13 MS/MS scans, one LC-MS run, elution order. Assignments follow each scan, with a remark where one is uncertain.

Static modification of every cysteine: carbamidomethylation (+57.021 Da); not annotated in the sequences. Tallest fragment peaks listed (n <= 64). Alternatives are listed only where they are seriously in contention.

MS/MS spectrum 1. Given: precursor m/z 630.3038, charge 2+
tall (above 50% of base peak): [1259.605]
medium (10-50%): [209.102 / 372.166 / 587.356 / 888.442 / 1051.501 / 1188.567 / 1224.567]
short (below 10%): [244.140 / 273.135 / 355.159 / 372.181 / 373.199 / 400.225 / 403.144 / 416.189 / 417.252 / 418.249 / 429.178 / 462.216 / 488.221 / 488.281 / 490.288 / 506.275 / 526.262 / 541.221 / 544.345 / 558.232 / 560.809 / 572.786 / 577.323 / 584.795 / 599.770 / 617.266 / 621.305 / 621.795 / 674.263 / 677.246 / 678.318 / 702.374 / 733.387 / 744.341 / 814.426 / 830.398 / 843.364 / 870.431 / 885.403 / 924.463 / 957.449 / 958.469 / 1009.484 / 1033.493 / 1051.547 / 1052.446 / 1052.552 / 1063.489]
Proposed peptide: AHYGEDVALER, probability 0.99
Modified residues: none | Intensity explained: 78% | Organism: Brucella abortus
Peaks accounted for: y3 +LER 417.252, y4 +A 488.281, y5 +V 587.356, y6 +D 702.374, y8 +GE 888.442, y9 +Y 1051.501, y9²⁺ 526.262, y10 +H 1188.567, b2 +AH 209.102, b3 +Y 372.166, b5 +GE 558.232, b8 +DVA 843.364, y3-NH3 400.225, y8-H2O 870.431, y9-H2O 1033.493, p-H2O²⁺ 621.305, p-NH3²⁺ 621.795, p 1259.605

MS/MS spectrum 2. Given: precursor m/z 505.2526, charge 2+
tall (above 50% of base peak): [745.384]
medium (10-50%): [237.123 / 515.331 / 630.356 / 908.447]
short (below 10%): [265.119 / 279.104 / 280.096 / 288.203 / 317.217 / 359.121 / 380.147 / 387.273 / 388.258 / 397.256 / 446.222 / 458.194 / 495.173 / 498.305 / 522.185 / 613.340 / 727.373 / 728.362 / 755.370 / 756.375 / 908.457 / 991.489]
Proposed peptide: TYDDQVLR, probability 0.99
Modified residues: none | Intensity explained: 90% | Organism: Brucella abortus
Peaks accounted for: y2 +LR 288.203, y3 +V 387.273, y4 +Q 515.331, y5 +D 630.356, y6 +D 745.384, y7 +Y 908.447, b2 +TY 265.119, b3 +D 380.147, b4 +D 495.173, y4-NH3 498.305, y6-H2O 727.373, y6-NH3 728.362, a2 237.123, internal DDQ 359.121, internal YDDQ 522.185

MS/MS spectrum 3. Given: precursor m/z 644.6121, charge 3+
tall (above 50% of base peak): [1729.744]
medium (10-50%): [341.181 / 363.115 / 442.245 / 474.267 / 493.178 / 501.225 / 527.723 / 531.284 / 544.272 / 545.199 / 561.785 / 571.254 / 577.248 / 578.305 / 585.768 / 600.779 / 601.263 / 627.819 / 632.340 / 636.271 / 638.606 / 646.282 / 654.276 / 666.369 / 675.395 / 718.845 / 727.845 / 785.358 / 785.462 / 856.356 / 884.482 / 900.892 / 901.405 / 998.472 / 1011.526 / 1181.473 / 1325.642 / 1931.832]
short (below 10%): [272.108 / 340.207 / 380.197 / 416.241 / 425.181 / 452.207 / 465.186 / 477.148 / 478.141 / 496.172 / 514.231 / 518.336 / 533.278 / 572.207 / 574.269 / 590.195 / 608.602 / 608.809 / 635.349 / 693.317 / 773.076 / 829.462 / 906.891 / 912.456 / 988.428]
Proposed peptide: MACDEGQEEHLTGLADR, probability 0.99
Modified residues: only the fixed ones | Intensity explained: 37% | Organism: Brucella abortus
Peaks accounted for: y4 474.267, y5 +G 531.284, y6 +T 632.340, y9 +EHL 1011.526, y12 +GQE 1325.642, y13²⁺ +E 727.845, y14²⁺ +D 785.358, y15 +C 1729.744, y15³⁺ 577.248, y16²⁺ +A 900.892, b3 +MAC 363.115, b4 +D 478.141, y10-H2O²⁺ 561.785, y13-H2O²⁺ 718.845, p-H2O³⁺ 638.606

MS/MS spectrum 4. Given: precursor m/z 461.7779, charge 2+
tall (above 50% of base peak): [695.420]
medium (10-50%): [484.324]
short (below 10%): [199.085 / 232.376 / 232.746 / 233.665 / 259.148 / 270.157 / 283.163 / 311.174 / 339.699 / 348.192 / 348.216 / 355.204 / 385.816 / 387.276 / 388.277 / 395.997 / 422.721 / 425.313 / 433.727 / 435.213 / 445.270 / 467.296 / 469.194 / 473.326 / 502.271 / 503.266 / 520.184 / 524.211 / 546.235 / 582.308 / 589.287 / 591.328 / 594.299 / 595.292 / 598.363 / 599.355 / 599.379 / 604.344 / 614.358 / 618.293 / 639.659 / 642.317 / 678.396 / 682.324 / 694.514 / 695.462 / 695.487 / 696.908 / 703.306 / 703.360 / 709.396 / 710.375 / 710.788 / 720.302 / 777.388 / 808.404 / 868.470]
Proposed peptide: GAVPNPVIR, probability 0.99
Modified residues: none | Intensity explained: 52% | Organism: Brucella abortus
Peaks accounted for: y3 +VIR 387.276, y4 +P 484.324, y5 +N 598.363, y6 +P 695.420, y6²⁺ 348.216, y4-NH3 467.296, y6-NH3 678.396, y6-NH3²⁺ 339.699, internal VPN 311.174

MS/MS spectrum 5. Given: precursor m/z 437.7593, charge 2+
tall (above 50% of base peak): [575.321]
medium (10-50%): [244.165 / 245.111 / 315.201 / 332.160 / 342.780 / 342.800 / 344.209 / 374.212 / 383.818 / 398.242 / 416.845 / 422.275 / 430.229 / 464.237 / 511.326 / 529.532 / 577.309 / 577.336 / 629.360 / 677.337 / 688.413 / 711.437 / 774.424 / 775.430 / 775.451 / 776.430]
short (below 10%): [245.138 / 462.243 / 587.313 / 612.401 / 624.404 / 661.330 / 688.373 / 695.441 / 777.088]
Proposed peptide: VSIIM(+15.99)APK, probability 0.99
Modified residues: oxidation on M5 | Intensity explained: 44% | Organism: Brucella abortus
Peaks accounted for: y2 +PK 244.165, y3 +A 315.201, y4 +M(+15.99) 462.243, y5 +I 575.321, y6 +I 688.413, y7 +S 775.430, y5-CH4SO 511.326, y6-CH4SO 624.404, y7-CH4SO 711.437, internal IM(+15.99)A 332.160, internal IIM(+15.99) 374.212

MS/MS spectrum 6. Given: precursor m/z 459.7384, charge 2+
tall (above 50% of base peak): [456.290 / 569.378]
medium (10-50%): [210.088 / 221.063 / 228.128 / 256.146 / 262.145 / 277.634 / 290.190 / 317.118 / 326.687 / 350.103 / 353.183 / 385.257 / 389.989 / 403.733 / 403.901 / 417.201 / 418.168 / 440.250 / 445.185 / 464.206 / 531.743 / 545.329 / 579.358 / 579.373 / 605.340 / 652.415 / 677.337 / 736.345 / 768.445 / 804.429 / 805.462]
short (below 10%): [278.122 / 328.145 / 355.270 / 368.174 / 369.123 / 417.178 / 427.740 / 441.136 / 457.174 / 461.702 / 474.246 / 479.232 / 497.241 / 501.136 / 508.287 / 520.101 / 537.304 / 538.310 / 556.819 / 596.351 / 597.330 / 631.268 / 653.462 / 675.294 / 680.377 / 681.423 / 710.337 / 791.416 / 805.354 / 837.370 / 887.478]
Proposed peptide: SDM(+15.99)IAIPR, probability 0.90
Modified residues: oxidation on M3 | Intensity explained: 26% | Organism: Brucella abortus
Peaks accounted for: y3 +IPR 385.257, y4 +A 456.290, y5 +I 569.378, b3 +SDM(+15.99) 350.103, y6-CH4SO 652.415, p-CH4SO²⁺ 427.740

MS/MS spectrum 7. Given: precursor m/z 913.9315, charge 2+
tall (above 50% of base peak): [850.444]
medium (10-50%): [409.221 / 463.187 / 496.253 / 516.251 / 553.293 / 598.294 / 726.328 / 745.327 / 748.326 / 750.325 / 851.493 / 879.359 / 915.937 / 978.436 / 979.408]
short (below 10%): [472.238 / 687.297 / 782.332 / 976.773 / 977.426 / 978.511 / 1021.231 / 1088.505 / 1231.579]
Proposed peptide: SM(+15.99)IDDGLTQPGVTSYAR, probability 0.90
Modified residues: oxidation on M2 | Intensity explained: 46% | Organism: Brucella abortus
Peaks accounted for: y3 +YAR 409.221, y4 +S 496.253, y8 850.444, y9 +Q 978.511, b4 463.187, b7 +DGL 748.326, b9 +TQ 977.426

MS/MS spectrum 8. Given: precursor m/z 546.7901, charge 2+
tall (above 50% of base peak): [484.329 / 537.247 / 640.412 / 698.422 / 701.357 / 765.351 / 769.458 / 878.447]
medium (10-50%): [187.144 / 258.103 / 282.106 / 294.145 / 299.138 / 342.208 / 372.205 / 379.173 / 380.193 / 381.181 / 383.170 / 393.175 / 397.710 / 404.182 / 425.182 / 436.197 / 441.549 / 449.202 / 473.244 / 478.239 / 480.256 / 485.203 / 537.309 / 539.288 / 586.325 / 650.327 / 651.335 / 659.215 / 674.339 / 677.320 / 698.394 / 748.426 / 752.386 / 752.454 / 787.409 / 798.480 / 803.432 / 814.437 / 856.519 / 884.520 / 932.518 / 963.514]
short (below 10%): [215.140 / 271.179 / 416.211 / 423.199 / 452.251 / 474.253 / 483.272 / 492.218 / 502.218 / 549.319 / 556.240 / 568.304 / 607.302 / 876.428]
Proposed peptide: TLIDLTGM(+15.99)GR, probability 0.99
Modified residues: oxidation on M8 | Intensity explained: 28% | Organism: Brucella abortus
Peaks accounted for: y3 +M(+15.99)GR 379.173, y4 +G 436.197, y5 +T 537.247, y6 +L 650.327, y7 +D 765.351, y8 +I 878.447, b2 +TL 215.140, y5-CH4SO 473.244, y7-CH4SO 701.357, y8-CH4SO 814.437, a2 187.144

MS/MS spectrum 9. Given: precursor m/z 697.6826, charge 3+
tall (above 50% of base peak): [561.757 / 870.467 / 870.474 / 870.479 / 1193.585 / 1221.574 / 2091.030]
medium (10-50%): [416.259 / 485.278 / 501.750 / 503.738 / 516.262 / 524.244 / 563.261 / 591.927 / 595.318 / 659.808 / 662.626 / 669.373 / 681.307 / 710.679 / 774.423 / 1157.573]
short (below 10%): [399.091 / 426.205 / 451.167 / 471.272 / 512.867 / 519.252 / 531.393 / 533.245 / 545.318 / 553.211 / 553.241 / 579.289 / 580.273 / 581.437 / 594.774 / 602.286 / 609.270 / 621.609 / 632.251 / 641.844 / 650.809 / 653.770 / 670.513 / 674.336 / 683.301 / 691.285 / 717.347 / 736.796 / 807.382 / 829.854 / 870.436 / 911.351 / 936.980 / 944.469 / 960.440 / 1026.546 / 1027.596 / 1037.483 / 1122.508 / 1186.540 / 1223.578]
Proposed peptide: YGGQM(+15.99)KPTWGVPVEEIQR, probability 0.90
Modified residues: oxidation on M5 | Intensity explained: 52% | Organism: Brucella abortus
Peaks accounted for: y3 +IQR 416.259, y5 +EE 674.336, y7 +PV 870.467, y8²⁺ +V 485.278, y9 +G 1026.546, b5 553.211, b6 +K 681.307, b9²⁺ +PTW 533.245, b10 +G 1122.508, b10²⁺ 561.757, b11 +V 1221.574, b12²⁺ +P 659.808, b9-H2O²⁺ 524.244, b10-NH3²⁺ 553.241, b11-CH4SO 1157.573, b11-H2O²⁺ 602.286, b12-H2O²⁺ 650.809, a11 1193.585, p 2091.030

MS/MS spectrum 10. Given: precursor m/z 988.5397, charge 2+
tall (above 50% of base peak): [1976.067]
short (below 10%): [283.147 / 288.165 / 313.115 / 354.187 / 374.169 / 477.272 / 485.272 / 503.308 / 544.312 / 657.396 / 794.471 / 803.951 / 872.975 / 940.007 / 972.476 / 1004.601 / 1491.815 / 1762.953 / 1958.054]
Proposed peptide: VNSAIGGSTNAPIHLNALAR, probability 0.90
Modified residues: none | Intensity explained: 86% | Organism: Brucella abortus
Peaks accounted for: y5 544.312, y6 +L 657.396, y7 +H 794.471, y9 +PI 1004.601, y15 1491.815, y18 +SAI 1762.953, b5 485.272, b11 972.476, y18-H2O²⁺ 872.975, p 1976.067

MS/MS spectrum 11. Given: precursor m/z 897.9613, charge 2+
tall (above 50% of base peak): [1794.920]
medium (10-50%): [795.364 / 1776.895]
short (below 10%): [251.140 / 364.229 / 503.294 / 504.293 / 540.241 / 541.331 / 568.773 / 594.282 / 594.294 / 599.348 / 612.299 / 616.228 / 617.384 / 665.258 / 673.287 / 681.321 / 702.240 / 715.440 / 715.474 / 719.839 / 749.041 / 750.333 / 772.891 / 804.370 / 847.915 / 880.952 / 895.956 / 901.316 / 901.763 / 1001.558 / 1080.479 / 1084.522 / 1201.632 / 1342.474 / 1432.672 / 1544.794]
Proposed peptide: LHLDDSNPGMVIVQTR, probability 0.90
Modified residues: none | Intensity explained: 65% | Organism: Brucella abortus
Peaks accounted for: y4 503.294, y6 +VI 715.440, y11 1201.632, y14 +LDD 1544.794, y14²⁺ 772.891, b3 +LHL 364.229, b5 +DD 594.294, b6 +S 681.321, b7 +N 795.364, b10 +PGM 1080.479, y5-NH3 599.348, p 1794.920

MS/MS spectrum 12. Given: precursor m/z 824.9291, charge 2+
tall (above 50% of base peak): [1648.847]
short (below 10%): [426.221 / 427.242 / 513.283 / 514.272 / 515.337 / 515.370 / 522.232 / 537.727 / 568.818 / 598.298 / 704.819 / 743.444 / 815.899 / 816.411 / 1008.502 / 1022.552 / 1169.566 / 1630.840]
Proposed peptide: NPLTMAYDVEAIRR, probability 0.60
Peaks accounted for: y4 515.337, y6 +VE 743.444, p-NH3²⁺ 816.411, p 1648.847

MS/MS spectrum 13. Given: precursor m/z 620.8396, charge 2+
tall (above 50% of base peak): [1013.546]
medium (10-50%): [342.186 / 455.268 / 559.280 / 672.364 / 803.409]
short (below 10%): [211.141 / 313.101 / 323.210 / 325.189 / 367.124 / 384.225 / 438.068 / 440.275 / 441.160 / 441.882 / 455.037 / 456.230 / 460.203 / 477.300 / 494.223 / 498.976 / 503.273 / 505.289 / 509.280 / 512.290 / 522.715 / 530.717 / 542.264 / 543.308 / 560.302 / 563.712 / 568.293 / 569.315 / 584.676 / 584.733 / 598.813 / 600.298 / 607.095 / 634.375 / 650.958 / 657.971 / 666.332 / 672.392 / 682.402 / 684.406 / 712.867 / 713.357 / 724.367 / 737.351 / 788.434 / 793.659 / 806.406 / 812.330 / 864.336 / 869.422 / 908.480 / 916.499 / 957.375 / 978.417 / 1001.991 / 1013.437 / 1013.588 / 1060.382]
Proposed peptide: GGIPIMLPSEAR, probability 0.90
Modified residues: none | Intensity explained: 71% | Organism: Brucella abortus
Peaks accounted for: y5 559.280, y6 +L 672.364, y7 +M 803.409, y8 +I 916.499, y9 +P 1013.546, b4 325.189, b6 +IM 569.315, b7 +L 682.402, y5-NH3 542.264, internal PIM 342.186, internal IPIM 455.268

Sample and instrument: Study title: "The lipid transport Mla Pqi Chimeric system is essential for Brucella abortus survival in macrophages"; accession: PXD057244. Sample: Brucella abortus. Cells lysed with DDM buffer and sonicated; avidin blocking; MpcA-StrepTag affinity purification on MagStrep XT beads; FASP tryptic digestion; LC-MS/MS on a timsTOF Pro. Digestion was done with trypsin. Recorded on timsTOF Pro.